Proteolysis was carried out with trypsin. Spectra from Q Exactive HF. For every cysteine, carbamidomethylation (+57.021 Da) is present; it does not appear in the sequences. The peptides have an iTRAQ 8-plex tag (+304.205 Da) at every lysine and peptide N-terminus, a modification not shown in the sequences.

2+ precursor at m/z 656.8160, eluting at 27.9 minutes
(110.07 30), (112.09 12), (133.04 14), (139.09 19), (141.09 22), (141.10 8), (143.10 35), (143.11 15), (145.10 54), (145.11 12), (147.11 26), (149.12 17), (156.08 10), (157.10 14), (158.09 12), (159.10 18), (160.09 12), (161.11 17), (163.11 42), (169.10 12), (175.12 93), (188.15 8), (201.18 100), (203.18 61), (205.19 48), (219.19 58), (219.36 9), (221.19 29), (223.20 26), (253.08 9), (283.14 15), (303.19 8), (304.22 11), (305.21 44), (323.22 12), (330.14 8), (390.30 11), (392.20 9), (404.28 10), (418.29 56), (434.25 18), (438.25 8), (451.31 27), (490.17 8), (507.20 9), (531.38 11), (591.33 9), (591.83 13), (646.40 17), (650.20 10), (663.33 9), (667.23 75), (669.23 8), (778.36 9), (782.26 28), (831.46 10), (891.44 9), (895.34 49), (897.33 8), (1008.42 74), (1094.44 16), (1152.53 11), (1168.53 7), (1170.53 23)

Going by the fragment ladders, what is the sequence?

The neutral mass calculated from the precursor m/z 656.8160 and charge 2+ is 1311.617 Da.

Reading the y ions from the C-terminus, with water plus a proton (19.018) as the start:
y1 175.12: +156.10 = R
y 507.20: +332.08 = a stretch of undetermined residues
y 667.23: +160.03 = C(+57.02)
y 782.26: +115.03 = D
y 895.34: +113.08 = L/I
Spacing between the final y ion and MH+: 417.28 = L/I with the terminal +304.21

b series (read from the N-terminus; start 1.007, a proton):
b1 418.29: +417.28 = L/I with the terminal +304.21
b2 531.38: +113.09 = L/I
b3 646.40: +115.02 = D

Partial sequence: LLDC<gap 332.08>R. Any L could be I.

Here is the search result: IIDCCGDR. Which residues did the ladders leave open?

332.08 Da is C[Carbamidomethyl]GD, whose residues add up to 332.079.
Total: 1311.622 Da calculated, 1311.617 Da from the precursor.

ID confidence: near certain
Peaks accounted for:
- imm. R-NH3, 112.09
- imm. C(cam), 133.04
- y1-NH3, 158.09
- y1, 175.12
- y3-NH3, 330.14
- a1, 390.30
- b1, 418.29
- y4-NH3, 490.17
- y4, 507.20
- b2, 531.38
- b3, 646.40
- y5-NH3, 650.20
- y5, 667.23
- y6, 782.26
- y7, 895.34